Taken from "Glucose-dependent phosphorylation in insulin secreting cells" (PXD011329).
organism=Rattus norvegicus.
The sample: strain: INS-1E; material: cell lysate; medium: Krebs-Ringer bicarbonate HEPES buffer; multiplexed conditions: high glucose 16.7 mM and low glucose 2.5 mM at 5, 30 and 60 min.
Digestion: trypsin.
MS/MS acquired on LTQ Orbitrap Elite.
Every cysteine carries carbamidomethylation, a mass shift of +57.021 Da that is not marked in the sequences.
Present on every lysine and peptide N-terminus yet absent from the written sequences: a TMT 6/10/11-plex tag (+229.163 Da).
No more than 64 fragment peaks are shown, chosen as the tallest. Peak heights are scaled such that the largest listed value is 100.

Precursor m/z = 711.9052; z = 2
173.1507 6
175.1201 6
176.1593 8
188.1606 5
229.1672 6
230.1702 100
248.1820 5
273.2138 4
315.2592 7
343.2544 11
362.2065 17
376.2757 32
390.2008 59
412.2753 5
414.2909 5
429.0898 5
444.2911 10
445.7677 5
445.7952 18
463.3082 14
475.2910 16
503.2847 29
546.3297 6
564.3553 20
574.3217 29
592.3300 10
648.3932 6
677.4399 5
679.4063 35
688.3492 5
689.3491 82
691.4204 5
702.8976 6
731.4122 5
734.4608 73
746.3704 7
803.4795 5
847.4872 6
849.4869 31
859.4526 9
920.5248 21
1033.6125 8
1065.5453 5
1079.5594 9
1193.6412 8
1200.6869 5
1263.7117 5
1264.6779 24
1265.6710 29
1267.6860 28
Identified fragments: 376.2757 is y1, 463.3082 is y2, 564.3553 is y3, 677.4399 is y4, 734.4608 is y5, 849.4869 is y6, 920.5248 is y7, 1033.6125 is y8, 390.2008 is b1, 503.2847 is b2, 574.3217 is b3, 689.3491 is b4, 746.3704 is b5, 859.4526 is b6, 362.2065 is a1, 475.2910 is a2, 546.3297 is a3, 702.8976 is precursor-H2O^2, 230.1702 is tag ion
Best hit: CIAN[Deamidated]GITSK
Match probability: 99%
Mods: deamidation on N4
Molecular formula: C55[13C]8H109N13[15N]2O19S
Calculated monoisotopic mass: 1421.7954 Da
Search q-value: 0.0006
From protein: Stanniocalcin-1 (Stc1, P97574)
Residues: 98-106
Protein's organism: Rattus norvegicus
Measured neutral mass: 1421.796 Da
Stretches of unproven order: none